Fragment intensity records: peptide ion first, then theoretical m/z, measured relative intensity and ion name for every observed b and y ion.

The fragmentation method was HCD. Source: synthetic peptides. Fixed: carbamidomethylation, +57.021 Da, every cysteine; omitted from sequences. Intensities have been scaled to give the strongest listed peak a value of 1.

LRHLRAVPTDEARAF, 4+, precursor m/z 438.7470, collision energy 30
166.086,0.110 y1
237.123,0.030 y2
282.852,0.080 b7+++
338.722,0.040 b5++
374.240,0.110 b6++
393.224,0.110 y3
423.775,1.000 b7++
430.242,0.020 b11+++
464.262,0.380 y4
472.301,0.010 b8++
505.955,0.030 b13+++
522.825,0.120 b9++
529.634,0.010 b14+++
580.338,0.350 b10++
593.304,0.240 y5
644.860,0.030 b11++
708.331,0.180 y6
809.379,0.010 y7

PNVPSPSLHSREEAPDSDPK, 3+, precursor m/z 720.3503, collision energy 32
147.113,0.060 y1
212.103,1.000 b2
244.166,0.790 y2
311.171,0.370 b3
446.225,0.080 y4
658.304,0.040 y6
729.341,0.020 y7
832.897,0.110 y15++
857.413,0.020 b16++
858.384,0.020 y8
876.413,0.060 y16++
924.940,0.740 y17++
958.443,0.140 b18++
974.474,0.080 y18++
1031.495,0.040 y19++

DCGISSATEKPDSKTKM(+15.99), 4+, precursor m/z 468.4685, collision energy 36
166.053,0.176 y1
262.149,0.033 y4++
276.065,0.461 b2
294.148,0.110 y2
305.665,1.000 y5++
333.086,0.286 b3
394.201,0.044 y10+++
395.196,0.242 y3
411.705,0.110 y7++
417.880,0.055 y11+++
446.170,0.055 b4
446.891,0.088 y12+++
475.752,0.198 y8++
475.901,0.198 y13+++
513.596,0.022 y14+++
523.291,0.033 y4
532.603,0.011 y15+++
540.274,0.088 y9++
590.798,0.352 y10++
610.323,0.088 y5
626.316,0.308 y11++
669.832,0.297 y12++
713.348,0.780 y13++
725.350,0.022 y6
822.403,0.319 y7
950.498,0.033 y8
1079.540,0.011 y9

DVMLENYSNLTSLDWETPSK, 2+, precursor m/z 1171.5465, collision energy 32
147.113,0.080 y1
215.103,0.560 b2
234.145,0.150 y2
331.198,1.000 y3
346.143,0.670 b3
432.245,0.560 y4
459.227,0.190 b4
561.288,0.180 y5
588.270,0.110 b5
702.313,0.050 b6
747.367,0.380 y6
862.394,0.310 y7
865.376,0.150 b7
952.408,0.040 b8
975.478,0.130 y8
1062.510,0.260 y9
1163.558,0.410 y10
1179.535,0.080 b10
1276.642,0.130 y11
1280.583,0.020 b11
1390.685,0.160 y12
1477.717,0.300 y13
1640.780,0.120 y14
1754.823,0.100 y15

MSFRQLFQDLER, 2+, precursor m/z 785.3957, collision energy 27
175.119,0.490 y1
219.080,0.030 b2
304.162,0.050 y2
417.246,1.000 y3
522.249,0.170 b4
532.273,0.060 y4
577.277,0.080 b9++
633.819,0.030 b10++
660.331,0.080 y5
676.359,0.040 y10++
698.340,0.040 b11++
763.392,0.180 b6
807.400,0.190 y6
910.460,0.080 b7
920.484,0.080 y7
1038.519,0.080 b8
1048.542,0.180 y8
1153.546,0.810 b9
1266.630,0.080 b10
1395.673,0.310 b11

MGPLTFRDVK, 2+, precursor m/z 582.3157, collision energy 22
147.113,0.160 y1
189.069,0.020 b2
246.181,0.960 y2
286.122,0.040 b3
361.208,0.010 y3
399.206,0.020 b4
459.729,0.020 b8++
488.285,0.470 y8++
500.254,0.030 b5
509.263,0.030 b9++
516.795,0.230 y9++
664.378,0.090 y5
765.425,0.130 y6
803.423,0.020 b7
878.509,0.030 y7
918.450,1.000 b8
975.562,0.020 y8
1017.519,0.180 b9
1032.584,0.040 y9

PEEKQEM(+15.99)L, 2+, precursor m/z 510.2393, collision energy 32
132.102,0.203 y1
227.103,1.000 b2
279.137,0.356 y2
356.145,0.339 b3
371.174,0.169 b6++
408.180,0.085 y3
444.692,0.407 b7++
484.240,0.186 b4
536.238,0.136 y4
612.299,0.271 b5
664.333,0.271 y5
741.341,0.407 b6
793.376,0.678 y6
888.377,0.169 b7
922.419,0.949 y7